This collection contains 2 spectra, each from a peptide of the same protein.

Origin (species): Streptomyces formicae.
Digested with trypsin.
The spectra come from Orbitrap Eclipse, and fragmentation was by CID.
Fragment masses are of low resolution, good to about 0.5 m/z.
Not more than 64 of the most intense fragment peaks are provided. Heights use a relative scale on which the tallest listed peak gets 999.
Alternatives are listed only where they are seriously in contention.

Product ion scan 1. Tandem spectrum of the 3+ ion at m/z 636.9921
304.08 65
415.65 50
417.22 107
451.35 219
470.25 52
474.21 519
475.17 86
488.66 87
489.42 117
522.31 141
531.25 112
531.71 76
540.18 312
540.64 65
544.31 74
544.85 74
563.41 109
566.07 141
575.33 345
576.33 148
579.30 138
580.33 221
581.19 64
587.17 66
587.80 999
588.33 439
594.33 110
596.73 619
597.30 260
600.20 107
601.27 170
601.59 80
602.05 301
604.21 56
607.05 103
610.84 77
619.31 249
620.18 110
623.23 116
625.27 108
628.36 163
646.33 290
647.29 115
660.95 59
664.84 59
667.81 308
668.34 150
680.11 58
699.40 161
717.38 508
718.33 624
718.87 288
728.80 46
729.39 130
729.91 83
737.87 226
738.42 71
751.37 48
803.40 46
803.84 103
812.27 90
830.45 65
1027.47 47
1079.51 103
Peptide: [+304.2071]-AADWDDTLAATGLER - confident, 99%
Fragment ions: [(587.80, "b8-H2O(2+)"), (718.33, "b11(2+)"), (596.73, "b8(2+)"), (474.21, "y4"), (717.38, "y7"), (575.33, "y5"), (540.18, "b7(2+)"), (667.81, "b10(2+)"), (646.33, "y6"), (737.87, "b12-H2O(2+)"), (628.36, "y6-H2O"), (576.33, "y5+i"), (647.29, "y6+i"), (531.25, "b7-H2O(2+)"), (417.22, "y3"), (1079.51, "b7"), (803.84, "b13(2+)"), (475.17, "y4+i"), (544.31, "b3-H2O"), (304.08, "y2"), (830.45, "y8"), (415.65, "y8(2+)")]

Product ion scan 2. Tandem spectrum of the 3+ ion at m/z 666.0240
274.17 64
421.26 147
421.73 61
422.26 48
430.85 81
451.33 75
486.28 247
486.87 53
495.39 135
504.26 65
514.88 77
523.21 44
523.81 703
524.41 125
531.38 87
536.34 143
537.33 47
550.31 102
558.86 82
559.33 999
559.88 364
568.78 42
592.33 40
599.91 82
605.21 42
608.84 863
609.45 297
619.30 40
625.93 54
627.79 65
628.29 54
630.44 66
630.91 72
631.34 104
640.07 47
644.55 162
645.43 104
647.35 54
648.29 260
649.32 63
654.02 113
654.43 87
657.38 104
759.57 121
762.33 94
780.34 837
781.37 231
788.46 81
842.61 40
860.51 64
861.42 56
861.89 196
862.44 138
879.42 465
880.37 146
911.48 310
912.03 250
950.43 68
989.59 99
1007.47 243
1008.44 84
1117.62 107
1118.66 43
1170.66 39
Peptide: [+304.2071]-LILDTEGAVDEDFVR - confident, 99%
Fragment ions: [(559.33, "b8(2+)"), (608.84, "b9(2+)"), (780.34, "y6"), (523.81, "b7(2+)"), (879.42, "y7"), (911.48, "b14(2+)"), (648.29, "y5-NH3"), (1007.47, "y9"), (781.37, "y6+i"), (861.89, "b13(2+)"), (644.55, "b3"), (421.26, "y3"), (880.37, "y7+i"), (536.34, "y4"), (495.39, "y9-H2O(2+) or b6(2+)"), (759.57, "b4"), (1117.62, "b8"), (657.38, "b10-H2O(2+)"), (550.31, "b8-H2O(2+)"), (989.59, "b6"), (762.33, "y6-H2O"), (531.38, "b2"), (1008.44, "y9+i"), (599.91, "b9-H2O(2+)"), (788.46, "b12(2+)"), (514.88, "b7-H2O(2+)"), (950.43, "y8"), (504.26, "y9(2+)"), (274.17, "y2"), (860.51, "b5"), (649.32, "y5-NH3+i"), (647.35, "y5-H2O"), (537.33, "y4+i"), (1118.66, "b8+i"), (568.78, "y10(2+)"), (619.30, "y11(2+)"), (842.61, "b5-H2O")]

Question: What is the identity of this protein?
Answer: Formate dehydrogenase oxidoreductase protein (KY5_1960, A0A291Q608).

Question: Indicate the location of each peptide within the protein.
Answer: LILDTEGAVDEDFVR (303-317), AADWDDTLAATGLER (332-346).

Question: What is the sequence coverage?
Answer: 4% of the sequence (30 out of 759 residues).